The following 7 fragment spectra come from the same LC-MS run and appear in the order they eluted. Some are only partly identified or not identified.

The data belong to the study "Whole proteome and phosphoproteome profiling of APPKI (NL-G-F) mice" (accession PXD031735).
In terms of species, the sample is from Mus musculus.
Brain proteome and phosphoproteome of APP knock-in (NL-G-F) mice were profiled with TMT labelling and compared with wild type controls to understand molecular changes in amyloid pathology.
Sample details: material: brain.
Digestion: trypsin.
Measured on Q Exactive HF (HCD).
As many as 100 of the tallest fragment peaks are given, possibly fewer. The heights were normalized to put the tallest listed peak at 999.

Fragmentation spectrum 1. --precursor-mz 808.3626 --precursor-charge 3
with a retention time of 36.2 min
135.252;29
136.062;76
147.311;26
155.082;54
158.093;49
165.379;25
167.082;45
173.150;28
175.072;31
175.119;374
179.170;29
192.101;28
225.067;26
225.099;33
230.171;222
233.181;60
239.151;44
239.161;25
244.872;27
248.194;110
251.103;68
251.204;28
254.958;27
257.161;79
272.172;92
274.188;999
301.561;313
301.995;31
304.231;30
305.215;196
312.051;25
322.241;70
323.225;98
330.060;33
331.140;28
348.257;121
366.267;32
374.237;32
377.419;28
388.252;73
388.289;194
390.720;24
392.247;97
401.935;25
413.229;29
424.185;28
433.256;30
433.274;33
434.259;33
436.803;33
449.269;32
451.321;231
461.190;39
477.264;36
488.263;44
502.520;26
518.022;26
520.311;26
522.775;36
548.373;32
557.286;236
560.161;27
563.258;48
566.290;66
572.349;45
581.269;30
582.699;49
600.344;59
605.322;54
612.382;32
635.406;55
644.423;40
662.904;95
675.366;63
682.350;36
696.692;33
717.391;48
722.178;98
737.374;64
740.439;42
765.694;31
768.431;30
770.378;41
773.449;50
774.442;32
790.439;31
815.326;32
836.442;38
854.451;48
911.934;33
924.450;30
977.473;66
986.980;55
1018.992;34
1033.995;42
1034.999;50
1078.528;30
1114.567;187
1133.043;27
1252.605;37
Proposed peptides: {"[TMTpro]-SGPESGRS[Phospho]S[Phospho]PYHSQLDVR": "highly likely", "[TMTpro]-SGPES[Phospho]GRSS[Phospho]PYHSQLDVR": "less likely", "[TMTpro]-SGPESGRS[Phospho]SPY[Phospho]HSQLDVR": "less likely"}
Fragment ions under the best match: 175.119: y1 | 274.188: y2 | 717.391: y6 | 854.451: y7 | 1114.567: y9 | 392.247: b1 | 449.269: b2 | 675.366: b4 | 488.263: b7^2 | 158.093: y1-NH3 | 257.161: y2-NH3 | 836.442: y7-H2O | 522.775: b8-H3PO4^2 | 305.215: tag ion

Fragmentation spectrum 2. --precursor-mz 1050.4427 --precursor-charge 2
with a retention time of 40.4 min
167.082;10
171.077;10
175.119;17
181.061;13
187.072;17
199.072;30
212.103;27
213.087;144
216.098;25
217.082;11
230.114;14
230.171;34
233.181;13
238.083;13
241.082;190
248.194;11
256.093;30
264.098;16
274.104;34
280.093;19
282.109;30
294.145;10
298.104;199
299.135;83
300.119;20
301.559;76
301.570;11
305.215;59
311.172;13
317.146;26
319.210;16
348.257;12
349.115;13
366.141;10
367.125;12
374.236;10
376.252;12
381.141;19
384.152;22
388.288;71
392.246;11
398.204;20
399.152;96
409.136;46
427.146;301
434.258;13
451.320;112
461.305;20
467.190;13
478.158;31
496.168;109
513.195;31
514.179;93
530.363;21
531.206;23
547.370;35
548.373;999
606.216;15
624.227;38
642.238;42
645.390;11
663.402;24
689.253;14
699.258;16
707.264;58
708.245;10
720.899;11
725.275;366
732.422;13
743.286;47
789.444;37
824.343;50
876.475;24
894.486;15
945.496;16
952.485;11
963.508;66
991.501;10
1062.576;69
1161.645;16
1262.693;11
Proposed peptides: {"[Acetyl]-S[Phospho]EGESQTVVSSGS[Phospho]DPK[TMTpro]": "about even", "[Acetyl]-S[Phospho]EGESQTVVS[Phospho]SGSDPK[TMTpro]": "about even", "[Acetyl]-S[Phospho]EGESQTVVSS[Phospho]GSDPK[TMTpro]": "less likely"}
Fragment ions under the best match: 451.320: y1 | 548.373: y2 | 663.402: y3 | 530.363: y2-H2O | 645.390: y3-H2O | 732.422: y4-H3PO4 | 789.444: y5-H3PO4 | 876.475: y6-H3PO4 | 963.508: y7-H3PO4 | 1062.576: y8-H3PO4 | 1161.645: y9-H3PO4 | 1262.693: y10-H3PO4 | 241.082: b2-H3PO4 | 298.104: b3-H3PO4 | 427.146: b4-H3PO4 | 514.179: b5-H3PO4 | 642.238: b6-H3PO4 | 743.286: b7-H3PO4 | 187.072: int. EG | 199.072: int. ES-H2O | 212.103: int. QT-H2O | 213.087: int. DP | 216.098: int. SQ | 217.082: int. ES | 230.114: int. QT | 256.093: int. GES-H2O | 274.104: int. GES | 299.135: int. SQT-H2O | 317.146: int. SQT | 305.215: tag ion

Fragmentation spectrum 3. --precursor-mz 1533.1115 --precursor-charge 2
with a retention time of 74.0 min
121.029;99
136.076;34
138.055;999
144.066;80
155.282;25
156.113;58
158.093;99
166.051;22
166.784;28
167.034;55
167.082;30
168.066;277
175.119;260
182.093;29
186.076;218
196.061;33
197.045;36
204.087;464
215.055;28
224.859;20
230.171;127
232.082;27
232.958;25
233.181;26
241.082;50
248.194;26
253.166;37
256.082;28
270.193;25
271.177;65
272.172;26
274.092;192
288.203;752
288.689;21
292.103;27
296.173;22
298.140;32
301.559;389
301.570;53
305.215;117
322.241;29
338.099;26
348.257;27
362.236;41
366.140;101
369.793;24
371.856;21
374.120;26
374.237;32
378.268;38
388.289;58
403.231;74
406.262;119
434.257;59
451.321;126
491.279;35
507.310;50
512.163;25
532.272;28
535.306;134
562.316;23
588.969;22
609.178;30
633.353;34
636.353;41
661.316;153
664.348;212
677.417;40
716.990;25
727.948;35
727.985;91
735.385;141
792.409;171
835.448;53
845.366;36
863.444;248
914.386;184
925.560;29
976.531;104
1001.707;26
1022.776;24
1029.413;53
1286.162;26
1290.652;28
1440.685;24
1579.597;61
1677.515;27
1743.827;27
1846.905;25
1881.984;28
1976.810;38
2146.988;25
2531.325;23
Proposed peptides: {"[TMTpro]-TEEAGALAQDEYEEDS[Phospho]S[Phospho]DEEDIR": "about even", "[TMTpro]-TEEAGALAQDEY[Phospho]EEDSS[Phospho]DEEDIR": "about even", "[TMTpro]-TEEAGALAQDEY[Phospho]EEDS[Phospho]SDEEDIR": "less likely"}
Fragment ions under the best match: 175.119: y1 | 288.203: y2 | 403.231: y3 | 532.272: y4 | 661.316: y5 | 406.262: b1 | 535.306: b2 | 664.348: b3 | 735.385: b4 | 792.409: b5 | 863.444: b6 | 976.531: b7 | 1290.652: b10 | 158.093: y1-NH3 | 270.193: y2-H2O | 271.177: y2-NH3 | 845.366: y7-H3PO4 | 378.268: a1 | 507.310: a2 | 636.353: a3 | 835.448: a6 | 374.120: int. EED | 136.076: imm. Y | 305.215: tag ion

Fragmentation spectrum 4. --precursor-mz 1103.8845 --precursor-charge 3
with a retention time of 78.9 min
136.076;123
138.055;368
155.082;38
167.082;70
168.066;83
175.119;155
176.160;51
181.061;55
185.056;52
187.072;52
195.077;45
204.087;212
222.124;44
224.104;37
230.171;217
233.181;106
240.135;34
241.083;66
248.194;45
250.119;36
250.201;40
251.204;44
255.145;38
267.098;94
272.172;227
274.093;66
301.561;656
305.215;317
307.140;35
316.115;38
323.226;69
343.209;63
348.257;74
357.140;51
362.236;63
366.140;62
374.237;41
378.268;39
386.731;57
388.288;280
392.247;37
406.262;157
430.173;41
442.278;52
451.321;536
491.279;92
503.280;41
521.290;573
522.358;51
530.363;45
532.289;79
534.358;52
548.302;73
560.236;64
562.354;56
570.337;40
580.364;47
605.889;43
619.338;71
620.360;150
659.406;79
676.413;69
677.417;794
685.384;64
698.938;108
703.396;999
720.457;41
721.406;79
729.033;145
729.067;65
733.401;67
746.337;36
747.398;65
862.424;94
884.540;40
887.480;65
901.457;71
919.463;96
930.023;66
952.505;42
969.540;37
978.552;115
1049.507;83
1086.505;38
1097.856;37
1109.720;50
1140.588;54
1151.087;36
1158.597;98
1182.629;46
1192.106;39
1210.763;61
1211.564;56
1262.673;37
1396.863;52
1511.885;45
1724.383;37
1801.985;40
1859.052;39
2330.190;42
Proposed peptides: {"[TMTpro]-TDVTPS[Phospho]TTS[Phospho]PPSYDSVTK[TMTpro]PEK[TMTpro]": "about even", "[TMTpro]-TDVTPS[Phospho]TT[Phospho]SPPSYDSVTK[TMTpro]PEK[TMTpro]": "less likely", "[TMTpro]-TDVT[Phospho]PSTTS[Phospho]PPSYDSVTK[TMTpro]PEK[TMTpro]": "less likely", "[TMTpro]-TDVTPST[Phospho]TS[Phospho]PPSYDSVTK[TMTpro]PEK[TMTpro]": "less likely"}
Fragment ions under the best match: 451.321: y1 | 580.364: y2 | 677.417: y3 | 1109.720: y4 | 1210.763: y5 | 605.889: y5^2 | 1396.863: y7 | 698.938: y7^2 | 1511.885: y8 | 1859.052: y11 | 930.023: y11^2 | 978.552: y12^2 | 406.262: b1 | 521.290: b2 | 620.360: b3 | 721.406: b4 | 1086.505: b7 | 562.354: y2-H2O | 659.406: y3-H2O | 969.540: y12-H2O^2 | 503.280: b2-H2O | 703.396: b4-H2O | 887.480: b6-H3PO4 | 378.268: a1 | 530.363: int. K[TMTpro]P | 534.358: int. TK[TMTpro] | 560.236: int. PPSYD | 720.457: int. SVTK[TMTpro] | 136.076: imm. Y | 305.215: tag ion

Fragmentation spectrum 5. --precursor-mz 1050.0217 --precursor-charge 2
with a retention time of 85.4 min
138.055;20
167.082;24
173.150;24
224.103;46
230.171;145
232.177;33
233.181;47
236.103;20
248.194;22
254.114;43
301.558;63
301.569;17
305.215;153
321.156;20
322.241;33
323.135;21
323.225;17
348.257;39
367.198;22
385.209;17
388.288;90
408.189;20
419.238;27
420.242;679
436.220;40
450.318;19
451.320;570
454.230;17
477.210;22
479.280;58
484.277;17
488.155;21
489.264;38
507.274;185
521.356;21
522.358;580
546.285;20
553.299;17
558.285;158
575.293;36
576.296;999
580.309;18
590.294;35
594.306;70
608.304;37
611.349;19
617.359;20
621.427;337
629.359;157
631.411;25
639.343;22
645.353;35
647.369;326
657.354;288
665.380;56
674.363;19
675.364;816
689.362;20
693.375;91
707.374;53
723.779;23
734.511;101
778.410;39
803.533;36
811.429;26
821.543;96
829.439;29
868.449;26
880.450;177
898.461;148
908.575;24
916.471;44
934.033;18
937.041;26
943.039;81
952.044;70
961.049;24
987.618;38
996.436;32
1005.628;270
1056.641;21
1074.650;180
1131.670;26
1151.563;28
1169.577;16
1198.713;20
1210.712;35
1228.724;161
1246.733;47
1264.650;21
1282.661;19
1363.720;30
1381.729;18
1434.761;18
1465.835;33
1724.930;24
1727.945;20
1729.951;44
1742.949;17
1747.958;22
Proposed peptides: {"[TMTpro]-DSS[Phospho]VPGS[Phospho]PSSIVAK[TMTpro]": "almost certain"}
Fragment ions: 451.320: y1 | 522.358: y2 | 621.427: y3 | 734.511: y4 | 821.543: y5 | 908.575: y6 | 1005.628: y7 | 420.242: b1 | 507.274: b2 | 803.533: y5-H2O | 987.618: y7-H2O | 1074.650: y8-H3PO4 | 1131.670: y9-H3PO4 | 1228.724: y10-H3PO4 | 489.264: b2-H2O | 576.296: b3-H3PO4 | 675.364: b4-H3PO4 | 829.439: b6-H3PO4 | 996.436: b7-H3PO4 | 479.280: a2 | 385.209: int. PSSI | 484.277: int. PSSIV | 305.215: tag ion

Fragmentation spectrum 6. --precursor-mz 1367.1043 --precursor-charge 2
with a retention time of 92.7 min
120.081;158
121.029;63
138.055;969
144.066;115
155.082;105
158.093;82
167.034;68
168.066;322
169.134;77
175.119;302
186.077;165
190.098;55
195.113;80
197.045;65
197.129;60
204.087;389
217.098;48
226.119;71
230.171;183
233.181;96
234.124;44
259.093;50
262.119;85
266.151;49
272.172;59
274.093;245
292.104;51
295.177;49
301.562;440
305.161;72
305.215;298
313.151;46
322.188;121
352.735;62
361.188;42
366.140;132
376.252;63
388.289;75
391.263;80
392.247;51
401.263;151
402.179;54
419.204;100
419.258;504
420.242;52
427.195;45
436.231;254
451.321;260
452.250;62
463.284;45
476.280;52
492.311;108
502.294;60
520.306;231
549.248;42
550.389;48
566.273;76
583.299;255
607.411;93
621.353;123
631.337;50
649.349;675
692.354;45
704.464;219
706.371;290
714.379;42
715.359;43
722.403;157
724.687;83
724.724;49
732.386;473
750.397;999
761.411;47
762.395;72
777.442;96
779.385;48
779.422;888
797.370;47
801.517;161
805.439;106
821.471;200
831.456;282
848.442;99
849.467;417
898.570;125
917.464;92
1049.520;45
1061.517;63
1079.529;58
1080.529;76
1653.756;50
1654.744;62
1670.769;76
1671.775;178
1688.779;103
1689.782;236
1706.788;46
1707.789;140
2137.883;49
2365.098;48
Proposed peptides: {"[TMTpro]-NTETVPS[Phospho]QNNSGSSS[Phospho]PVFNFR": "about even", "[TMTpro]-NTETVPSQNNS[Phospho]GSSS[Phospho]PVFNFR": "about even"}
Fragment ions under the best match: 175.119: y1 | 322.188: y2 | 436.231: y3 | 583.299: y4 | 779.422: y6 | 419.258: b1 | 520.306: b2 | 649.349: b3 | 750.397: b4 | 849.467: b5 | 158.093: y1-NH3 | 305.161: y2-NH3 | 419.204: y3-NH3 | 566.273: y4-NH3 | 762.395: y6-NH3 | 848.442: y7-H3PO4 | 1079.529: y10-H3PO4 | 502.294: b2-H2O | 631.337: b3-H2O | 732.386: b4-H2O | 831.456: b5-H2O | 391.263: a1 | 492.311: a2 | 621.353: a3 | 722.403: a4 | 821.471: a5 | 169.134: int. VP-CO | 197.129: int. VP | 234.124: int. FN-CO | 262.119: int. FN | 361.188: int. VFN | 120.081: imm. F | 305.215: tag ion | 1080.529: y10-H3PO4 M+1

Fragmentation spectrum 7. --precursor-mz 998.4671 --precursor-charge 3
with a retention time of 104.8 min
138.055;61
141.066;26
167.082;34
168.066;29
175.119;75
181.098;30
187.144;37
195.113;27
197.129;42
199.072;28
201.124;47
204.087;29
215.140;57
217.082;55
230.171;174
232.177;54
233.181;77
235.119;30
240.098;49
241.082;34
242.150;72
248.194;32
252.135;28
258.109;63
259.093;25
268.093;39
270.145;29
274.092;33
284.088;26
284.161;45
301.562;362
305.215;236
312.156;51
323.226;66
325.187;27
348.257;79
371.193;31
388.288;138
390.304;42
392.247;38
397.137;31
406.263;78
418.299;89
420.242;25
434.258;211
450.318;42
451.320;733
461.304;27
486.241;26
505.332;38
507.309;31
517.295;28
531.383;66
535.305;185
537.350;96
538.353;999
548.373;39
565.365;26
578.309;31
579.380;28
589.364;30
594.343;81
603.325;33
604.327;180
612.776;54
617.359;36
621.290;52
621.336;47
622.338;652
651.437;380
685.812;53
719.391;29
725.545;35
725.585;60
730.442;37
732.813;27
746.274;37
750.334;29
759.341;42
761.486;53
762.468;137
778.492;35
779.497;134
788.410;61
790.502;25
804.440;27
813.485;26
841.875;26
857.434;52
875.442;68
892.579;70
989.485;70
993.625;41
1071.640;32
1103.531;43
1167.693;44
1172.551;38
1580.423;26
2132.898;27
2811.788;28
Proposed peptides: {"[TMTpro]-ETSPS[Phospho]SNNSS[Phospho]EELSSTLQLSK[TMTpro]": "less likely", "[TMTpro]-ETSPS[Phospho]SNNS[Phospho]SEELSSTLQLSK[TMTpro]": "less likely", "[TMTpro]-ETSPSS[Phospho]NNSS[Phospho]EELSSTLQLSK[TMTpro]": "less likely", "[TMTpro]-ETSPSS[Phospho]NNS[Phospho]SEELSSTLQLSK[TMTpro]": "less likely"}
Fragment ions under the best match: 451.320: y1 | 538.353: y2 | 651.437: y3 | 779.497: y4 | 892.579: y5 | 993.625: y6 | 1167.693: y8 | 434.258: b1 | 535.305: b2 | 622.338: b3 | 719.391: b4 | 761.486: y4-H2O | 762.468: y4-NH3 | 804.440: y12-H3PO4^2 | 517.295: b2-H2O | 604.327: b3-H2O | 788.410: b5-H3PO4 | 875.442: b6-H3PO4 | 989.485: b7-H3PO4 | 1103.531: b8-H3PO4 | 406.263: a1 | 507.309: a2 | 594.343: a3 | 187.144: int. TL-CO | 197.129: int. TL-H2O | 201.124: int. LS | 215.140: int. TL | 241.082: int. EE-H2O | 242.150: int. LQ | 259.093: int. EE | 305.215: tag ion